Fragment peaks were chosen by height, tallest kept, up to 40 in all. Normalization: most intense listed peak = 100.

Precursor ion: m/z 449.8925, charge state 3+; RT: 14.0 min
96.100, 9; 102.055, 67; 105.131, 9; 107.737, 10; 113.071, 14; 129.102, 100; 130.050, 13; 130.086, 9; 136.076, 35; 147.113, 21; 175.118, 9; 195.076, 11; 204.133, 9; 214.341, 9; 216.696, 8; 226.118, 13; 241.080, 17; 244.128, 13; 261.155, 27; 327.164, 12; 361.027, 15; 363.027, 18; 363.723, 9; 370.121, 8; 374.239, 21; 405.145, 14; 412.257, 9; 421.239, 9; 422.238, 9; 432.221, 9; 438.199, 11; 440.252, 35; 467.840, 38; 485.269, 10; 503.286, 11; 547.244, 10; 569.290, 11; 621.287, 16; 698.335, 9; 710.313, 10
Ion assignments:
y1 +K	147.113
y2 +N	261.155
y3 +L	374.239
y4 +E	503.286
y1-H2O	129.102
y1-NH3	130.086
y2-NH3	244.128
y4-H2O	485.269
b3-H2O	327.164
b4-H2O	440.252
b5-H2O	569.290
b6-H2O	698.335
a1	102.055
Peptide matches:
1) ESKIEEEELNK - probable, 90%
Modifications: none
Formula: C56H94N14O24
Calculated mass: 1346.6565 Da
Intensity explained: 50%
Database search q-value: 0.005
From protein: Histidine kinase/HSP90-like ATPase domain-containing protein (ASPBRDRAFT_131464, A0A1L9UCE4)
Position in protein: 256-266
Taxon: Aspergillus brasiliensis
Measured neutral mass: 1346.656 Da

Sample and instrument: Species of origin: Aspergillus brasiliensis CBS 101740. Recorded for this sample: strain: CBS 101740; material: conidia; treatment: untreated control; dose: 0 J/cm2. The protease used was trypsin. Acquisition was done on Q Exactive HF.